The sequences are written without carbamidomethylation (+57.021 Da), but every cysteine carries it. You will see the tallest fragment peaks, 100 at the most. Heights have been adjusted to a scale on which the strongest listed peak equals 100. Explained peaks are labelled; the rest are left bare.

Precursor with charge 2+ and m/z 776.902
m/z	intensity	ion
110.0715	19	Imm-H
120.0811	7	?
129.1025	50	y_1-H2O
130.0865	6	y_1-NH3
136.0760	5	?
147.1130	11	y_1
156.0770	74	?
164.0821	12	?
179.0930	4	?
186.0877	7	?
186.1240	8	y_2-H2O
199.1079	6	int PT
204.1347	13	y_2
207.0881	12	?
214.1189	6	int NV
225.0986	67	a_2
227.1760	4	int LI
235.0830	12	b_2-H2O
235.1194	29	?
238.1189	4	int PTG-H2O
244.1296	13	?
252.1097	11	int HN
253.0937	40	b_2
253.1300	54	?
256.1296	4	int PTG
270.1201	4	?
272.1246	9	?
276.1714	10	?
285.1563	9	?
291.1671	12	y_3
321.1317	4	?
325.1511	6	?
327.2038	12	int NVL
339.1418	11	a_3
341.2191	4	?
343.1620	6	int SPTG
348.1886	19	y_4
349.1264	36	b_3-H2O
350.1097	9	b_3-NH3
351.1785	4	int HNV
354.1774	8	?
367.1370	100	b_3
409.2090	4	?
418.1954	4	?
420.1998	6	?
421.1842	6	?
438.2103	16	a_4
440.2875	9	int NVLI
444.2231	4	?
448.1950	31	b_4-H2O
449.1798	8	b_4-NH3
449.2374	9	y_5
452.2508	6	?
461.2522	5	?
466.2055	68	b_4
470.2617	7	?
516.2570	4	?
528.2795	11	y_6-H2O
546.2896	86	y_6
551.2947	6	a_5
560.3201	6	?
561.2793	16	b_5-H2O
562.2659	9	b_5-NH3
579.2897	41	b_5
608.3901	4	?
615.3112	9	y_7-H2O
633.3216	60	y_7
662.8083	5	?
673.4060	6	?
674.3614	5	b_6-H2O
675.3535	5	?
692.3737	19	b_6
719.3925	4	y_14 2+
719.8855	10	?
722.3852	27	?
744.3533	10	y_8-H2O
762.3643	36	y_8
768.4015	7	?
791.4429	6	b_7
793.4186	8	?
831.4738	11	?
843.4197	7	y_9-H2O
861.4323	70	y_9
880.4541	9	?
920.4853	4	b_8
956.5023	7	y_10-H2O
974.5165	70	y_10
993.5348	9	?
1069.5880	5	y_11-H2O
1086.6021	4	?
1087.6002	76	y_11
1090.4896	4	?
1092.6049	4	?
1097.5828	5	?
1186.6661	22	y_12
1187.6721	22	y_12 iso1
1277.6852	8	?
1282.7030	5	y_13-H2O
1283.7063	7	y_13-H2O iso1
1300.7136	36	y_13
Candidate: N[Deamidated]HNVLIVESPTGSGK
Conf.: 0.99
Runners-up: none found
Modifications: deamidation on N1
Monoisotopic mass: 1551.7893 Da
Explained intensity: 74%
Backbone bonds with an ion: 14 of 14
Residues whose order the peaks leave open: none

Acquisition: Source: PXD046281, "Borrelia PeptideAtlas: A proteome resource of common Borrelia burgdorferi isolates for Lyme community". The biological material was derived from Borreliella burgdorferi. Recorded for this sample: run type: fraction series; strain: B31-5A4; extract: total proteome, high pH reversed-phase fractionation; fraction: fraction 13.